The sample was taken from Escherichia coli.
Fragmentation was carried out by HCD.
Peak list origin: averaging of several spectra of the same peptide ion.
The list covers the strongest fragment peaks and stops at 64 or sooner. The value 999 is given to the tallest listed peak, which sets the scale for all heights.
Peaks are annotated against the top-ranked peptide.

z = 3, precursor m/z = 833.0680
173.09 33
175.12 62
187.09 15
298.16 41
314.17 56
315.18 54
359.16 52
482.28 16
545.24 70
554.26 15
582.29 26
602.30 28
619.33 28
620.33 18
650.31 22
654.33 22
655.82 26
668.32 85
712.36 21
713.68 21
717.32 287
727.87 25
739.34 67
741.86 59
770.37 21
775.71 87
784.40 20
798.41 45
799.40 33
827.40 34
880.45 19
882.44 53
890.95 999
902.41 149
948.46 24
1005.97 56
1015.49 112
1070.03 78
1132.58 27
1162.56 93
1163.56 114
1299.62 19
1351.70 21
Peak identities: y1 +R (175.12), y4 +SYE (554.26), y6 +AN (739.34), y7 +Y (902.41), y8 +L (1015.49), y9 +F (1162.56), y10 +H (1299.62), y10^2 (650.31), y14^2 (890.95), y15^2 +D (948.46), y16^2 +D (1005.97), y17^2 +K (1070.03), y17^3 (713.68), y18^3 +W (775.71), y19^3 +A (799.40), b2 +TA (173.09), b5 +WKD (602.30), b6 +D (717.32), b12^2 (741.86), b13^2 +L (798.41), y14-NH3^2 (882.44), precursor-NH3^3 (827.40), internal-WK (315.18), internal-PREV (482.28), internal-WKDD (545.24), internal-PREVH (619.33), internal-PREVH+i (620.33), y9+i (1163.56)
Best hit: TAWKDDPREVHFLYANSYER (99%)
Modified residues: none; Elemental formula: C113H161N31O34; Calculated monoisotopic mass: 2496.1822 Da; Explained intensity: 85%; Protein: Catabolite repressor/activator (cra, P0ACP1)